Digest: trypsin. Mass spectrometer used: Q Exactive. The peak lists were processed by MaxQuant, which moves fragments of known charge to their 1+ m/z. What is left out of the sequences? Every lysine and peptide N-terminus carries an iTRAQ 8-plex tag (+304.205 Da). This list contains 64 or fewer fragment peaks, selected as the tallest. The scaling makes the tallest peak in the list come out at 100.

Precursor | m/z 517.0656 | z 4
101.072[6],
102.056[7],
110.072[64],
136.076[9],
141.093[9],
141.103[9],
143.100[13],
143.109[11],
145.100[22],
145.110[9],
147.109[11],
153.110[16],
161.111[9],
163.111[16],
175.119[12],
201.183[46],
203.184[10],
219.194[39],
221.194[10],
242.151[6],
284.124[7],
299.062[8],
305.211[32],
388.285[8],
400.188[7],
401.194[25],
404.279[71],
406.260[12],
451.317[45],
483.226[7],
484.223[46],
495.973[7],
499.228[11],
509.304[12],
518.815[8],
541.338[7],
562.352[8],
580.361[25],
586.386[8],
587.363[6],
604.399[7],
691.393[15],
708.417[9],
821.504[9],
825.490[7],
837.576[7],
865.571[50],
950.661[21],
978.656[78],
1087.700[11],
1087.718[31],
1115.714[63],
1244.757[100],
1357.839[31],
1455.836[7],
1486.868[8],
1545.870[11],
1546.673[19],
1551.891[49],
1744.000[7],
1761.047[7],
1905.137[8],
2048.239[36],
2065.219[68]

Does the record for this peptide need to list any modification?
Negative.

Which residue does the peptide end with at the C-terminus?
That is lysine (K).

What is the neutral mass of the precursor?
2064.233 Da = 4 × (m/z − 1.00728).

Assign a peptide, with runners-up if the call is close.
* QKLHELQEK [near certain, 99%]

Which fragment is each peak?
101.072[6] [immonium Q],
102.056[7] [immonium E],
110.072[64] [immonium H],
136.076[9] [unknown],
141.093[9] [unknown],
141.103[9] [unknown],
143.100[13] [unknown],
143.109[11] [unknown],
145.100[22] [unknown],
145.110[9] [unknown],
147.109[11] [unknown],
153.110[16] [unknown],
161.111[9] [unknown],
163.111[16] [unknown],
175.119[12] [unknown],
201.183[46] [unknown],
203.184[10] [unknown],
219.194[39] [unknown],
221.194[10] [unknown],
242.151[6] [unknown],
284.124[7] [unknown],
299.062[8] [unknown],
305.211[32] [whole tag],
388.285[8] [unknown],
400.188[7] [unknown],
401.194[25] [unknown],
404.279[71] [unknown],
406.260[12] [unknown],
451.317[45] [y1],
483.226[7] [unknown],
484.223[46] [unknown],
495.973[7] [b7+++],
499.228[11] [unknown],
509.304[12] [unknown],
518.815[8] [unknown],
541.338[7] [unknown],
562.352[8] [y2-H2O],
580.361[25] [y2],
586.386[8] [unknown],
587.363[6] [unknown],
604.399[7] [unknown],
691.393[15] [y3-NH3],
708.417[9] [y3],
821.504[9] [y4],
825.490[7] [unknown],
837.576[7] [a2],
865.571[50] [b2],
950.661[21] [a3],
978.656[78] [b3],
1087.700[11] [unknown],
1087.718[31] [a4],
1115.714[63] [b4],
1244.757[100] [b5],
1357.839[31] [b6],
1455.836[7] [unknown],
1486.868[8] [unknown],
1545.870[11] [unknown],
1546.673[19] [unknown],
1551.891[49] [unknown],
1744.000[7] [unknown],
1761.047[7] [unknown],
1905.137[8] [unknown],
2048.239[36] [unknown],
2065.219[68] [unknown]

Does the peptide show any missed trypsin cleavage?
1, after K2.

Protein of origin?
Apolipoprotein A-I (APOA1, P02647), residues 156 to 164.